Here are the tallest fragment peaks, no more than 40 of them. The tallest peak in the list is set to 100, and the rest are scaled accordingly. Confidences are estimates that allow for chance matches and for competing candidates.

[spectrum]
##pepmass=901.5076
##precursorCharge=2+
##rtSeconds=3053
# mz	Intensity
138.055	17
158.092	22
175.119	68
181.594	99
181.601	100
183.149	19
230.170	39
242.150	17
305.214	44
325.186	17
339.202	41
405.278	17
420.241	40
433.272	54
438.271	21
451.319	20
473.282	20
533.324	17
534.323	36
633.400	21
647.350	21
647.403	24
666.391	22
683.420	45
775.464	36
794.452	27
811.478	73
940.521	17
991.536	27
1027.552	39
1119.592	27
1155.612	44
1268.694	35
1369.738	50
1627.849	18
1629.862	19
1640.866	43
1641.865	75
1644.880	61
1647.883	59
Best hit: [TMTpro]-QTLQSEQPLQVAR (confident)
Chemical formula: C71[13C]7H133N21[15N]2O25 | Backbone bonds with an ion: 9 of 12 | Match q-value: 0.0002 | Organism: Mus musculus
Fragment annotation:
811.478	y7+
175.119	y1+
433.272	b1+
1369.738	y12+
683.420	y6+
1155.612	y10+
305.214	tag ion
339.202	internal QPL
1027.552	y9+
534.323	b2+
775.464	b4+
1268.694	y11+
1119.592	b7+
794.452	y7-NH3+
991.536	b6+
647.403	b3+
666.391	y6-NH3+
158.092	y1-NH3+
438.271	internal PLQV
473.282	y4+
242.150	internal LQ
405.278	a1+
940.521	y8+

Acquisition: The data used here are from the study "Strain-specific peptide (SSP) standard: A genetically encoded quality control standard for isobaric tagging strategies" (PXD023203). The sample derives from Mus musculus. Sample conditions: material: liver; mixed channels: liver from 8 mouse strains (129S1/SvImJ, A/J, C57BL/6J, CAST/EiJ, NOD/ShiLtJ, NZO/HlLtJ, PWK/PhJ, WSB/EiJ). Cleaved with trypsin. Fragment spectra were generated by HCD and measured on Orbitrap Eclipse.